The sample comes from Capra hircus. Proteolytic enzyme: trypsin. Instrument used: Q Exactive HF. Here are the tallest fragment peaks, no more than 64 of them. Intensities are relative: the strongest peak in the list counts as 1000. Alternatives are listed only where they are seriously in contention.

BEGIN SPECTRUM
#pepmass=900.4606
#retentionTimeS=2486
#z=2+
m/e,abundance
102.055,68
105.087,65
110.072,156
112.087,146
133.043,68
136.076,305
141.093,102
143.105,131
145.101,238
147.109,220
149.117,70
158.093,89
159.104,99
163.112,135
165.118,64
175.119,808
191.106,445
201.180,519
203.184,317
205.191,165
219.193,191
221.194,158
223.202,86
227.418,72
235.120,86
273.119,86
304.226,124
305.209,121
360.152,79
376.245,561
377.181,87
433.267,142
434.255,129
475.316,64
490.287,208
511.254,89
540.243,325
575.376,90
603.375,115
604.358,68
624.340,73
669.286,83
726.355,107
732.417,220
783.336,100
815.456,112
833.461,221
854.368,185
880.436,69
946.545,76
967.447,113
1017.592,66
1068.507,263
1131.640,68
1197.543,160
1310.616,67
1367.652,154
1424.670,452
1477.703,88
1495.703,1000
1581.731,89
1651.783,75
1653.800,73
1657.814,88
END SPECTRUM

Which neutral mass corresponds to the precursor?
The neutral mass is 1798.907 Da, from (m/z − 1.00728) × 2.

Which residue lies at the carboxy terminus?
Arginine, written R.

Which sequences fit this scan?
(itraq8)-AGGIETIANEYSDR 0.99

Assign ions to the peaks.
imm E (102.06); imm R-NH3 (112.09); imm Y (136.08); y1-NH3 (158.09); y1 (175.12); y2-NH3 (273.12); y3-NH3 (360.15); b1 (376.25); y3 (377.18); b2 (433.27); b3 (490.29); y4 (540.24); b4 (603.38); y5 (669.29); b5 (732.42); y6 (783.34); b6-H2O (815.46); b6 (833.46); y7 (854.37); b7 (946.55); y8 (967.45); b8 (1017.59); y9 (1068.51); b9 (1131.64); y10 (1197.54); y11 (1310.62); y12 (1367.65); y13 (1424.67)

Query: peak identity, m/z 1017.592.
m/z 1017.592 = b8; the first 8 residues (AGGIETIA), charge 1+.

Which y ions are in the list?
y1, y3, y4, y5, y6, y7, y8, y9, y10, y11, y12 and y13.